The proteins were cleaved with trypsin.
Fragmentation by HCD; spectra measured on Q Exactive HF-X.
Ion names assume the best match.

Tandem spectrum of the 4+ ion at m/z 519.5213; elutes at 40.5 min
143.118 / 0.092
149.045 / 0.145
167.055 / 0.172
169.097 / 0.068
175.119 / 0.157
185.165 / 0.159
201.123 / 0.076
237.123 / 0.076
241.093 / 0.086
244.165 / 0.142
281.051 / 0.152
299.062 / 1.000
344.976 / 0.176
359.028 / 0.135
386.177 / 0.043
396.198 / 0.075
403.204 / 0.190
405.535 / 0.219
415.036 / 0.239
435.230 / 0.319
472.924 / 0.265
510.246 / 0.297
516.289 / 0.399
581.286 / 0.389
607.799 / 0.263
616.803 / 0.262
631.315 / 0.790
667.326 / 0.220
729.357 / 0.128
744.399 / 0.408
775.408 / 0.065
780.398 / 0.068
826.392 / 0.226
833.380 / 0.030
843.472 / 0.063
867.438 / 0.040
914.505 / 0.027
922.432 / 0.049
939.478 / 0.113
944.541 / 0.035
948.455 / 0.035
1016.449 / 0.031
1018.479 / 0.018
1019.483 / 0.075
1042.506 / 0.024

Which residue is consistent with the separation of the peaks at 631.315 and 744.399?
They sit 113.084 apart, and that matches leucine or isoleucine (L/I) (residue mass 113.084).

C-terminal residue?
R, arginine.

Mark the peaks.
[(175.119, "y(1)+"), (386.177, "y(3)-NH3+"), (403.204, "y(3)+"), (516.289, "y(4)+"), (581.286, "b(9)++"), (607.799, "b(10)-H2O++"), (616.803, "b(10)++"), (631.315, "y(5)+"), (744.399, "y(6)+"), (780.398, "b(13)++"), (843.472, "y(7)+"), (914.505, "y(8)+"), (1016.449, "b(8)-NH3+")]

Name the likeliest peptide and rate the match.
  FRREEDAEKAVIDLNNR (confidence 99%)

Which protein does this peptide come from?
Splicing factor U2AF 35 kDa subunit (U2af1, Q9D883), residues 117 to 133.

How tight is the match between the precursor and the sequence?
Theory gives m/z 519.5212; the error is then +0.3 ppm.

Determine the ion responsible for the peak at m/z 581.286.
The peak at m/z 581.286 is assigned to b(9)++, which represents the first 9 residues (FRREEDAEK), charge 2+.